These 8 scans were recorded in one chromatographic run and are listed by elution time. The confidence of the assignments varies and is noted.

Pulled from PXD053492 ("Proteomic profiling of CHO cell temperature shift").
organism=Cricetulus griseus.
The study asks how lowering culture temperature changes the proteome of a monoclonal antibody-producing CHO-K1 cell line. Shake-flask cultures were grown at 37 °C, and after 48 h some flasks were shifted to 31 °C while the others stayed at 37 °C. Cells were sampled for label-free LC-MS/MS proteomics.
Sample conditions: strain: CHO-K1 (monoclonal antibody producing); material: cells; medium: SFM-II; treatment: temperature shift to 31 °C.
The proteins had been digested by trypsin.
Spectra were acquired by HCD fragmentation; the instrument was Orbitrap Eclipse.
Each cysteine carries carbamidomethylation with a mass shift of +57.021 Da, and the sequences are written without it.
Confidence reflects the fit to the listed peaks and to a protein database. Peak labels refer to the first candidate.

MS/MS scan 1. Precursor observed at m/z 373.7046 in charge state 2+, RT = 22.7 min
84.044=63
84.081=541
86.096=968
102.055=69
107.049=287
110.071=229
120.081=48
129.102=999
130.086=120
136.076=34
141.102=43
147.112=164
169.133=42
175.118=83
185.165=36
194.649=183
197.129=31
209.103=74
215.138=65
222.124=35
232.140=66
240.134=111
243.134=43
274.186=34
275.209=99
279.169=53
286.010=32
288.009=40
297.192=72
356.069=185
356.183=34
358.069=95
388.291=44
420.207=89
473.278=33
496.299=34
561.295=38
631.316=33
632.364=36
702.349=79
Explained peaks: [(84.044, "immonium E-H2O"), (84.081, "immonium K-NH3"), (86.096, "immonium L/I"), (102.055, "immonium E"), (129.102, "y1-H2O"), (130.086, "y1-NH3"), (147.112, "y1"), (388.291, "y3"), (632.364, "y5")]
Peptide: GGEDKLK - long shot, 30%; alternatively another sequence or form - likely, 70%

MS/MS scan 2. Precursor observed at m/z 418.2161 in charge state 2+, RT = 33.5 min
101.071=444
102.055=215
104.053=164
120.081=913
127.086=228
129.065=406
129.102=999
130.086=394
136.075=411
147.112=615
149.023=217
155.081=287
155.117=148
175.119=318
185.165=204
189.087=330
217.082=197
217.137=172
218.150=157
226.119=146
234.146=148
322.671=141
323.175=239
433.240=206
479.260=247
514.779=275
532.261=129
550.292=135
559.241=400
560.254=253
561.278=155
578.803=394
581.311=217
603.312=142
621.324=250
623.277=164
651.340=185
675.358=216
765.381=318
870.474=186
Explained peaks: nothing assigned
Peptide: not identified

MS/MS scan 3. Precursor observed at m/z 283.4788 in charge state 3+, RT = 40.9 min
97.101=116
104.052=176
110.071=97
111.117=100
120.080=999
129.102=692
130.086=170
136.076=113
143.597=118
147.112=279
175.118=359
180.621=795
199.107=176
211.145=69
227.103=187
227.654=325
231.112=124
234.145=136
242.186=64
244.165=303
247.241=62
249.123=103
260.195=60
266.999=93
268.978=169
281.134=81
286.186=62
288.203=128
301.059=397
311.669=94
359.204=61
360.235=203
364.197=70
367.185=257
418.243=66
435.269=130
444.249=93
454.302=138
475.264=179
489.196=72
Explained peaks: nothing assigned
Peptide: no confident match

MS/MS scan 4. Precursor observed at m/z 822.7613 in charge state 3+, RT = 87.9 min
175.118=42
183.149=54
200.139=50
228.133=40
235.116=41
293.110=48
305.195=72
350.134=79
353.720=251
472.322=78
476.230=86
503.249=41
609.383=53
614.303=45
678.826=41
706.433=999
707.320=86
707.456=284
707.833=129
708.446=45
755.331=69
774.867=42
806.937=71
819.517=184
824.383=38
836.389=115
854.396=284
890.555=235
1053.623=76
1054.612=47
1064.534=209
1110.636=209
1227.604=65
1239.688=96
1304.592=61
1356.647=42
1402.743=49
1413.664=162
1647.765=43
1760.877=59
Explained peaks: nothing assigned
Peptide: unassigned

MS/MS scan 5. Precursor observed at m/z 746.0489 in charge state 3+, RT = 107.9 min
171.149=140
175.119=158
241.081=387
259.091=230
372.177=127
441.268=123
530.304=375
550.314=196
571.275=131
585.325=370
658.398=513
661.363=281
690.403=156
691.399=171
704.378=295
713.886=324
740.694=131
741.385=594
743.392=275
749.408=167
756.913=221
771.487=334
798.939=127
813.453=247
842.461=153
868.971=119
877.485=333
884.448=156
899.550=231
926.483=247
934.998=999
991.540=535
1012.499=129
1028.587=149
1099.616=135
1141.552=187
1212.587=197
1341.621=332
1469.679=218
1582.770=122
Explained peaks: nothing assigned
Peptide: no confident match

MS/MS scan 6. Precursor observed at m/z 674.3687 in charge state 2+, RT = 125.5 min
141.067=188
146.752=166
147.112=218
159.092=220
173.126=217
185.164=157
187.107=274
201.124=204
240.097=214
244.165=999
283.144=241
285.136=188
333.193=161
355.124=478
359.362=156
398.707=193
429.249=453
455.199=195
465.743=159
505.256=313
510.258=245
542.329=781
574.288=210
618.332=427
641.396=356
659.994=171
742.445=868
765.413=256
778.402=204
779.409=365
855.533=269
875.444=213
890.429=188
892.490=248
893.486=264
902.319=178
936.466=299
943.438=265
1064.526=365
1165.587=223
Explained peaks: nothing assigned
Peptide: no reliable match

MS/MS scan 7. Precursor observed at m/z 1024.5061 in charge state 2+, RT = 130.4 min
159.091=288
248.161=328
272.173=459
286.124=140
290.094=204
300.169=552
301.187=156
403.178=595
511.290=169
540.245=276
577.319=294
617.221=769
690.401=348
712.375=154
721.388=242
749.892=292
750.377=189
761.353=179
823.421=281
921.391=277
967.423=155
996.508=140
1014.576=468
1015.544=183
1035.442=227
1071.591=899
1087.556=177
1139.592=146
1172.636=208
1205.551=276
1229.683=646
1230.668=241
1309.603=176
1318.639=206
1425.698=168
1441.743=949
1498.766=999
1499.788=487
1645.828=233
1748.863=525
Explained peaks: nothing assigned
Peptide: unknown

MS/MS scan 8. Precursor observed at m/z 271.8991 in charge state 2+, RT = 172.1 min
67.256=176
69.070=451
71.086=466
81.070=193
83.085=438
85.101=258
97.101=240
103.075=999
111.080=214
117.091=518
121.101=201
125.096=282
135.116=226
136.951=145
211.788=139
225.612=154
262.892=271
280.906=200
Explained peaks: nothing assigned
Peptide: no peptide assigned